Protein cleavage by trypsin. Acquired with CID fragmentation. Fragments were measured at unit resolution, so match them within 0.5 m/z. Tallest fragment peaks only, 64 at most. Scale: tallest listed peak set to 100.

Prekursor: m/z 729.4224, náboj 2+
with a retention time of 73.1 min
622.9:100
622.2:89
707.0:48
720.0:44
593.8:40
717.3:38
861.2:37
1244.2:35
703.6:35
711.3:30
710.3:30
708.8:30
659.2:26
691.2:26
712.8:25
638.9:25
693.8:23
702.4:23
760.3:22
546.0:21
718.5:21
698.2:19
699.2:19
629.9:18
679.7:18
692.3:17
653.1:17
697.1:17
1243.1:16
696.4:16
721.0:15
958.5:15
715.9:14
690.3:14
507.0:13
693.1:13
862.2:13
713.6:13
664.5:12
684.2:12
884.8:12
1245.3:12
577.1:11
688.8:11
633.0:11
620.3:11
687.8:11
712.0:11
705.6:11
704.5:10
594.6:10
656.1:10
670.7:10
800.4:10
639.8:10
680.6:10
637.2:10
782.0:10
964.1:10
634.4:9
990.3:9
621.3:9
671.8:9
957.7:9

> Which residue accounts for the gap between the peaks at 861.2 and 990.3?
The step is 129.1; glutamate (E) has residue mass 129.0 and matches it.

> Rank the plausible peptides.
TIGPVEGLALNFVK (confidence 98%)

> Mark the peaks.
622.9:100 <?>
622.2:89 <y12^2>
707.0:48 <?>
720.0:44 <prec-H2O^2>
593.8:40 <y11^2>
717.3:38 <?>
861.2:37 <y8>
1244.2:35 <?>
703.6:35 <?>
711.3:30 <?>
710.3:30 <?>
708.8:30 <?>
659.2:26 <?>
691.2:26 <y6>
712.8:25 <?>
638.9:25 <?>
693.8:23 <?>
702.4:23 <?>
760.3:22 <?>
546.0:21 <?>
718.5:21 <?>
698.2:19 <?>
699.2:19 <?>
629.9:18 <?>
679.7:18 <?>
692.3:17 <?>
653.1:17 <?>
697.1:17 <?>
1243.1:16 <?>
696.4:16 <?>
721.0:15 <?>
958.5:15 <?>
715.9:14 <?>
690.3:14 <?>
507.0:13 <y4>
693.1:13 <?>
862.2:13 <y8 M+1>
713.6:13 <?>
664.5:12 <?>
684.2:12 <?>
884.8:12 <?>
1245.3:12 <?>
577.1:11 <?>
688.8:11 <?>
633.0:11 <?>
620.3:11 <y5>
687.8:11 <?>
712.0:11 <?>
705.6:11 <?>
704.5:10 <?>
594.6:10 <?>
656.1:10 <?>
670.7:10 <?>
800.4:10 <?>
639.8:10 <?>
680.6:10 <?>
637.2:10 <?>
782.0:10 <?>
964.1:10 <?>
634.4:9 <?>
990.3:9 <y9>
621.3:9 <?>
671.8:9 <?>
957.7:9 <?>

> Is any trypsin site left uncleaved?
Missed cleavages: none.

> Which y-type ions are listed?
y4, y5, y6, y8, y9, y11 and y12.

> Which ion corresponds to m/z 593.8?
m/z: 593.8 | Ion: y11^2 | Description: the last 11 residues (PVEGLALNFVK), charge 2+